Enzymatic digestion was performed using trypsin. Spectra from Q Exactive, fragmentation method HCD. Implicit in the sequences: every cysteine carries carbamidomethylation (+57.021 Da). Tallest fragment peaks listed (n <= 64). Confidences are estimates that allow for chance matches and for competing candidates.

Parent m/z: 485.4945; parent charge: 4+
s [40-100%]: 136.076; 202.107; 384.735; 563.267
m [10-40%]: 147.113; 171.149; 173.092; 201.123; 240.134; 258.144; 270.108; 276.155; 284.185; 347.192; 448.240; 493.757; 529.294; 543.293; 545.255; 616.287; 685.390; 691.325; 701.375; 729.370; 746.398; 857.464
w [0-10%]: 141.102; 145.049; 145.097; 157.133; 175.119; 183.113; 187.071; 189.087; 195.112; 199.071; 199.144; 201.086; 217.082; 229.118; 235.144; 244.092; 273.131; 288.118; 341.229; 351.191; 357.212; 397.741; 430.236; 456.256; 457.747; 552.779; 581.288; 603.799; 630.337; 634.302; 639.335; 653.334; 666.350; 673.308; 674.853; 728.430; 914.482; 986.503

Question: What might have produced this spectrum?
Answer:
- AIRDCIKEVYGADTAEK | near certain

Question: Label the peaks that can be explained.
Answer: 136.08: imm(Y); 145.10: internal-TA-CO; 147.11: y1; 157.13: a2; 173.09: internal-TA; 187.07: internal-AD; 189.09: internal-DT-CO; 199.07: internal-DT-H2O; 201.09: internal-AE; 201.12: internal-EV-CO; 217.08: internal-DT; 229.12: internal-EV; 244.09: internal-GAD; 258.14: y2-H2O; 270.11: internal-ADT-H2O; 273.13: y5-H2O^2; 276.16: y2; 288.12: internal-ADT; 341.23: b3; 347.19: y3; 357.21: internal-KEV; 448.24: y4; 456.26: b4; 493.76: b8^2; 543.29: b9^2; 545.26: y5-H2O; 563.27: y5; 616.29: b5; 634.30: y6; 653.33: b11^2; 673.31: y7-H2O; 691.33: y7; 701.38: a6; 729.37: b6; 857.46: b7; 986.50: b8